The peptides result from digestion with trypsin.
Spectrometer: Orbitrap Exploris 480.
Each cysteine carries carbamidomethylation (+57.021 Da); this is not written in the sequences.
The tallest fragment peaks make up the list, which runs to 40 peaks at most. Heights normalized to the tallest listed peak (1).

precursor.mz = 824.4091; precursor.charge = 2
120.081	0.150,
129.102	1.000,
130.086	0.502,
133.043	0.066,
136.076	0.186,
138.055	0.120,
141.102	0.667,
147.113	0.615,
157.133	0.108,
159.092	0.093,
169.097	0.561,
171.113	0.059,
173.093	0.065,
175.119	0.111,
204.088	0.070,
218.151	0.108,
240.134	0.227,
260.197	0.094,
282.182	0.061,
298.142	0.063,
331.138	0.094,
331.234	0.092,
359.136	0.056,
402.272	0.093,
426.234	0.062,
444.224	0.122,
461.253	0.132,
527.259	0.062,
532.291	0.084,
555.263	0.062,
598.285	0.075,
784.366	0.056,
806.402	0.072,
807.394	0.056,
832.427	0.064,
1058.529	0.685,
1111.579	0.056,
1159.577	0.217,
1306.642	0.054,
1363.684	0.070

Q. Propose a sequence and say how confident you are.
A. LGNGFTPETQAAWQK, very strong, 99%

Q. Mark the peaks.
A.
* 129.10 = y1-H2O
* 1058.53 = y9
* 147.11 = y1
* 130.09 = y1-NH3
* 1159.58 = y10
* 120.08 = imm(F)
* 461.25 = y3
* 444.22 = y3-NH3
* 159.09 = imm(W)
* 532.29 = y4
* 598.29 = int. PETQAA
* 1363.68 = y12
* 832.43 = y7
* 171.11 = b2
* 1306.64 = y11

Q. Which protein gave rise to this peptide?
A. Hemoglobin beta embryonic-2 (LOC127373149, A0A1L6V011), residues 119 to 133.